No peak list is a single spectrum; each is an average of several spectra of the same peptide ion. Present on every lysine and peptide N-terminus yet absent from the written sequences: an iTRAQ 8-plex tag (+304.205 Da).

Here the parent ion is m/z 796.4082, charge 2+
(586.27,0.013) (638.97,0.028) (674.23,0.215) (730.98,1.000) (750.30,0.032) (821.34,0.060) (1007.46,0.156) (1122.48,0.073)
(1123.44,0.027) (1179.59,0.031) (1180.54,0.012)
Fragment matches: b4 at 750.30, b5 +A at 821.34, b6 +W at 1007.46, b7 +D at 1122.48, b8 +G at 1179.59, b7 iso1 at 1123.44, b8 iso1 at 1180.54
Proposed peptide: GQMEAWDGPALL
Assignment confidence: good, 90%
Lower-ranked matches: n/a
Chemical formula: C64[13C]7H110N17[15N]O21S | Theoretical neutral mass: 1590.8019 Da | Intensity explained: 24% | Bonds covered: 5 of 11 | Order not fixed by the main ion series: G1-E4, P9-L12

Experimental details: Derived from Arabidopsis thaliana. Method used for fragmentation: CID. Fragment tolerance: 0.5 m/z.